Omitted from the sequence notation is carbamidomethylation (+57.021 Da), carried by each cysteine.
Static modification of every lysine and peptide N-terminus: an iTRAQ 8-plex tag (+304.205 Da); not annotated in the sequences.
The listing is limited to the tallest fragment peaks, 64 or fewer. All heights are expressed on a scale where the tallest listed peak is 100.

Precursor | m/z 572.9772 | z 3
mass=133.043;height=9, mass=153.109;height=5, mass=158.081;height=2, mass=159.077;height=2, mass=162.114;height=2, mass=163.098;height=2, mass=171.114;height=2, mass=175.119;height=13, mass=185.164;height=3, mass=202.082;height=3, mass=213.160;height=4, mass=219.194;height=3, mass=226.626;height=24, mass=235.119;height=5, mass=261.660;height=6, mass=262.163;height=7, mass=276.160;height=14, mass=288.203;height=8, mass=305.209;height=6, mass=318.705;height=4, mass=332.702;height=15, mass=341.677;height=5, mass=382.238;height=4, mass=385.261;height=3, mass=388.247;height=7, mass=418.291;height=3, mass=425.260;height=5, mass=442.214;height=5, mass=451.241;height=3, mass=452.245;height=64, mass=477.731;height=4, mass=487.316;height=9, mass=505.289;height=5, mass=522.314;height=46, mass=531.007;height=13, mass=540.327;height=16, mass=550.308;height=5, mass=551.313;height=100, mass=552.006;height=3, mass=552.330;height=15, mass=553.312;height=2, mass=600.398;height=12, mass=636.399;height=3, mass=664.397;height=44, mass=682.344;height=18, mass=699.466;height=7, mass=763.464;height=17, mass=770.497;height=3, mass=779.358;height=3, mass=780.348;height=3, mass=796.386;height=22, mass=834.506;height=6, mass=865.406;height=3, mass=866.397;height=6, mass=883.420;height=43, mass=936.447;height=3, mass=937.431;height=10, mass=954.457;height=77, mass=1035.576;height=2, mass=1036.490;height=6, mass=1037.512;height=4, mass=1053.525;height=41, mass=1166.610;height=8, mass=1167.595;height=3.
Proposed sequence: M(ox)VLVASNCPHLR
Probability: 99%
Not ruled out: n/a
Modifications: oxidation on M1 | Monoisotopic mass: 1715.9118 Da | Mass error: -1.2 ppm | Explained intensity: 78% | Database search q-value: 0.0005 | Organism: Phaeodactylum tricornutum
Fragment assignments:
133.043  immonium C(cam)
159.077  internal AS
171.114  internal VA
175.119  y1
185.164  internal VL-CO
202.082  internal SN
213.160  internal VL
235.119  internal PH
261.660  y4++
288.203  y2
341.677  y5++
425.260  y3
442.214  y7++
452.245  b1
477.731  y8++
487.316  b2-CH4SO
505.289  y4-NH3
522.314  y4
551.313  b2
600.398  b3-CH4SO
636.399  a3
664.397  b3
682.344  y5
699.466  b4-CH4SO
763.464  b4
779.358  y6-NH3
796.386  y6
834.506  b5
865.406  y7-H2O
866.397  y7-NH3
883.420  y7
936.447  y8-H2O
937.431  y8-NH3
954.457  y8
1035.576  b7
1036.490  y9-NH3
1053.525  y9
1166.610  y10

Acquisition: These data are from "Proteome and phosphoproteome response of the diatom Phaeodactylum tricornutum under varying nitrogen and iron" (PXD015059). The sample analysed here came from Phaeodactylum tricornutum. Sample conditions: material: cells. Proteolytic enzyme: trypsin. Mass spectrometer: LTQ Orbitrap Velos.